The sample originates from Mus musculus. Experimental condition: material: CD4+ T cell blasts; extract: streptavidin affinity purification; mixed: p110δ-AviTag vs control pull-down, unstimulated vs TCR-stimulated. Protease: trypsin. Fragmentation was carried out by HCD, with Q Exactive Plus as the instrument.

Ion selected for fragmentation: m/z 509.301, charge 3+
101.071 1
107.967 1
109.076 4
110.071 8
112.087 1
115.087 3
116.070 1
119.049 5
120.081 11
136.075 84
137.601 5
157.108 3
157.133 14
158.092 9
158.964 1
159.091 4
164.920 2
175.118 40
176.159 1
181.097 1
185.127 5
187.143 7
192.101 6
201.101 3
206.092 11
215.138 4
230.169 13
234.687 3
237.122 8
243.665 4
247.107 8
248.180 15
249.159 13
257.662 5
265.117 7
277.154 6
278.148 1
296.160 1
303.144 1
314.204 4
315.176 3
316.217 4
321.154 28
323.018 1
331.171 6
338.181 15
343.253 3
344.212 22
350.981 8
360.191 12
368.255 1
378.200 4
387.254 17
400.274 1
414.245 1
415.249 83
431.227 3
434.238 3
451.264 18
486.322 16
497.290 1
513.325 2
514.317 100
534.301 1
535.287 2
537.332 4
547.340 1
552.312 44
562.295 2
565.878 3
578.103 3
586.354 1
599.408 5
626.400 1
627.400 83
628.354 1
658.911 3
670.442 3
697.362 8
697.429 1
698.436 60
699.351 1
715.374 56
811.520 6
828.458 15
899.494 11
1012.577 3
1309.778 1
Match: [TMT6plex]-NAVLAIYTIYR
Chance of being right: 0.99
Molecular formula: C69[13C]4H117N16[15N]O18
Calculated monoisotopic mass: 1524.8867 Da
Explained intensity: 85%
Bonds covered: 10 of 10
Protein's organism: Mus musculus
Precursor neutral mass: 1524.881 Da
Order not shown by the fragments: none
Annotation:
y1	175.12
y2	338.18
y3	451.26
y4	552.31
y5	715.37
y6	828.46
y7	899.49
y8	1012.58
b1	344.21
b2	415.25
b3	514.32
b4	627.40
b5	698.44
b6	811.52
y1-H2O	157.11
y1-NH3	158.09
y2-NH3	321.15
y3-NH3	434.24
y4-H2O	534.30
y4-NH3	535.29
y5-H2O	697.36
b3-NH3	497.29
a1	316.22
a2	387.25
a3	486.32
a4	599.41
a5	670.44
int(LA-CO)	157.13
int(LA)	185.13
int(TI-CO)	187.14
int(TI)	215.14
int(YT-CO)	237.12
int(YT-H2O)	247.11
int(IY-CO)	249.16
int(YT)	265.12
int(IY)	277.15
int(IYT-H2O)	360.19
int(IYT)	378.20
Imm-R-NH3	112.09
Imm-Y	136.08
cleaved tag	230.17